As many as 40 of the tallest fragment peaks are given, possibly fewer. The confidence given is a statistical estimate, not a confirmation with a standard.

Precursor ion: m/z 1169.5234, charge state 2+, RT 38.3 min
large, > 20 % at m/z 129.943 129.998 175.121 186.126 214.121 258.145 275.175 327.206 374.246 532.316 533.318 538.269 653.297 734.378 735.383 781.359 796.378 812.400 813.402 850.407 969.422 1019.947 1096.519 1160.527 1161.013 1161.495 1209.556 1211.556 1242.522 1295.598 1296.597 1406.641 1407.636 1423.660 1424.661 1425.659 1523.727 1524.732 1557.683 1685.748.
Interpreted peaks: 175.12 (y1 +R) | 1096.52 (y8) | 1211.56 (y9 +D) | 1557.68 (y12 +SQM) | 1685.75 (y14 +GA) | 969.42 (y16++ +HD) | 1019.95 (y17++ +T) | 538.27 (b5) | 653.30 (b6 +D) | 781.36 (b8 +GA) | 1242.52 (b12) | 1160.53 (parent-H2O++) | 1161.01 (parent-NH3++)
Possible peptides:
#1 IGETHDGASQMDFMEQEKER 0.90
Theoretical neutral mass: 2337.0002 Da
Observed mass: 2337.032 Da
Residues whose order the peaks leave open: I1-E3, G7-A8, S9-M11, F13-E19

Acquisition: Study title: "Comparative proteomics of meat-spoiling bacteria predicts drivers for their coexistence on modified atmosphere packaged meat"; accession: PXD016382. Sample conditions: material: bacterial cells; medium: meat simulation medium; time: exponential growth phase. The protein sample was treated with trypsin for digestion. Tandem mass spectra were obtained on Q Exactive HF-X by means of HCD fragmentation.